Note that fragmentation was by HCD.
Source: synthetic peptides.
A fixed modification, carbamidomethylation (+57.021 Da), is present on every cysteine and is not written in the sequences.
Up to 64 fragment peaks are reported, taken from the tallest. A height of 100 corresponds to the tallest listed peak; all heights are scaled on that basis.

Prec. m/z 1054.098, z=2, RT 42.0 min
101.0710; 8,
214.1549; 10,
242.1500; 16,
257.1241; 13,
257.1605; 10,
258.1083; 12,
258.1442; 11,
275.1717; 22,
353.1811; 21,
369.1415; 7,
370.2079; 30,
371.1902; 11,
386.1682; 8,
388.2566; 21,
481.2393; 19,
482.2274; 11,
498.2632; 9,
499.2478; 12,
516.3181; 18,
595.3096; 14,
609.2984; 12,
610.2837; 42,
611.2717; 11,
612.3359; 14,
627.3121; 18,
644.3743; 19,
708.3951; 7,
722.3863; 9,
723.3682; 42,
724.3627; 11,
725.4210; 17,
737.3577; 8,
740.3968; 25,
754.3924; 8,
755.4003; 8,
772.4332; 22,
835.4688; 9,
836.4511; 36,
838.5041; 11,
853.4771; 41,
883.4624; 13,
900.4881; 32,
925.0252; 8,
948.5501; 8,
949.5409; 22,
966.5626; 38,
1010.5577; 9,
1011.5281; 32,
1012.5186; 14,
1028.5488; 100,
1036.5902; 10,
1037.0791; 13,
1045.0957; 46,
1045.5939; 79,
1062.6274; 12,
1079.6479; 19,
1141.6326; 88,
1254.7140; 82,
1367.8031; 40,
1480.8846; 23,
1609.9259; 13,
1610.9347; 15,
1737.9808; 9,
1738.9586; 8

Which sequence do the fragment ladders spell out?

In neutral form, the 2+ precursor at m/z 1054.098 has a mass of 2106.181 Da.

Stepping through the y ions from the C-terminus, beginning from water plus a proton (19.018):
y2 275.1717: +256.1539 = possibly K + Q
y3 388.2566: +113.0849 = L/I
y4 516.3181: +128.0615 = Q
y5 644.3743: +128.0562 = Q
y6 772.4332: +128.0589 = Q
y7 900.4881: +128.0549 = Q
y8 1028.5488: +128.0607 = Q
y9 1141.6326: +113.0838 = L/I
y10 1254.7140: +113.0814 = L/I
y11 1367.8031: +113.0891 = L/I
y12 1480.8846: +113.0815 = L/I
y13 1609.9259: +129.0413 = E
y14 1737.9808: +128.0549 = Q
Remainder from the last y ion to MH+: 369.21 = residues left unassigned

b series, reading in from the N-terminus, initial value a proton (1.007):
b2 242.1500: +241.1427 = possibly L/I + Q
b3 370.2079: +128.0579 = Q
b4 498.2632: +128.0553 = Q
b5 627.3121: +129.0489 = E
b6 740.3968: +113.0847 = L/I
b7 853.4771: +113.0803 = L/I
b8 966.5626: +113.0855 = L/I
b9 1079.6479: +113.0853 = L/I

Together the steps give <gap 241.1427>QQELLLLQQQQQL<gap 256.1539>, with each open stretch written as its mass. Each L may be isoleucine.

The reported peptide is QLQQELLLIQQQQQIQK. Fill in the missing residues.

QL accounts for the 241.1427 gap (calc. 241.143).
QK accounts for the 256.1539 gap (calc. 256.154).
Total: 2106.180 Da calculated, 2106.181 Da from the precursor.

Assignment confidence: high
Fragment matches: {"a1": 101.0710, "a2": 214.1549, "b2": 242.1500, "int. QQ": 257.1241, "y2-H2O": 257.1605, "int. QE": 258.1083, "y2-NH3": 258.1442, "y2": 275.1717, "b3-NH3": 353.1811, "b3": 370.2079, "int. QEL": 371.1902, "int. QQE": 386.1682, "y3": 388.2566, "b4-NH3": 481.2393, "b4": 498.2632, "int. LQQE": 499.2478, "y4": 516.3181, "b5-H2O": 609.2984, "b5-NH3": 610.2837, "b5": 627.3121, "y5": 644.3743, "b6-H2O": 722.3863, "b6-NH3": 723.3682, "b6": 740.3968, "y6-NH3": 755.4003, "y6": 772.4332, "b7-H2O": 835.4688, "b7-NH3": 836.4511, "b7": 853.4771, "y7-NH3": 883.4624, "y7": 900.4881, "y15-NH3++": 925.0252, "b8-H2O": 948.5501, "b8-NH3": 949.5409, "b8": 966.5626, "y8-NH3": 1011.5281, "y8": 1028.5488, "prec-H2O++": 1045.0957, "prec-NH3++": 1045.5939, "b9-NH3": 1062.6274, "b9": 1079.6479, "y9": 1141.6326, "y10": 1254.7140, "y11": 1367.8031, "y12": 1480.8846, "y13": 1609.9259, "y13 13C": 1610.9347, "y14": 1737.9808}